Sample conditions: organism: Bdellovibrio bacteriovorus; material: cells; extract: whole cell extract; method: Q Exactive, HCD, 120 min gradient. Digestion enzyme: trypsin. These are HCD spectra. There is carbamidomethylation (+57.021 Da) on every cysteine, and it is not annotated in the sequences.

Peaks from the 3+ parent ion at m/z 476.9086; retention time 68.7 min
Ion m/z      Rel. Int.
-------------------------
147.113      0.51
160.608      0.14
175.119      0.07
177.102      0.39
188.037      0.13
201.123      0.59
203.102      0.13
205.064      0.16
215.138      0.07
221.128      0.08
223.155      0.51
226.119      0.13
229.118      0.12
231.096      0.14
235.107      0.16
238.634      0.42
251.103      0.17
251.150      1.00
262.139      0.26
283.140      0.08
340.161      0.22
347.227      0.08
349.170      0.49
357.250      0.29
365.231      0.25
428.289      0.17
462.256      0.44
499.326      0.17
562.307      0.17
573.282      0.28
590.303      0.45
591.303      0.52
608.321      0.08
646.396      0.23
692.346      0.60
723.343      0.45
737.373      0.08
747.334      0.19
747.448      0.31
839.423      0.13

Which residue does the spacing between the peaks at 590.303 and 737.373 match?
The separation is 147.070, consistent with phenylalanine (F) at residue mass 147.068.

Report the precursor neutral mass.
The expression (m/z − 1.00728) × 3 evaluates to 1427.704 Da.

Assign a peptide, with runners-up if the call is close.
HLPQGGFTELSDK
Assignment confidence: almost certain

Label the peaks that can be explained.
147.113 [y1], 262.139 [y2], 349.170 [y3], 462.256 [y4], 591.303 [y5], 692.346 [y6], 251.150 [b2], 238.634 [b4 2+], 590.303 [b6], 737.373 [b7], 573.282 [b6-NH3], 223.155 [a2], 562.307 [a6], 201.123 [int(LS)], 203.102 [int(TE-CO)], 226.119 [int(PQ)], 231.096 [int(TE)], 283.140 [int(PQG)], 340.161 [int(PQGG)]

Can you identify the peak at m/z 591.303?
Peak m/z 591.303 -> y5: the last 5 residues (ELSDK), charge 1+.

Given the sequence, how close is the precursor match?
With a calculated m/z of 476.9088, the error comes to -0.4 ppm.

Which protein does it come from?
Mannose-6-phosphate isomerase (manA, Q6MJ64, Bdellovibrio bacteriovorus), residues 147 to 159.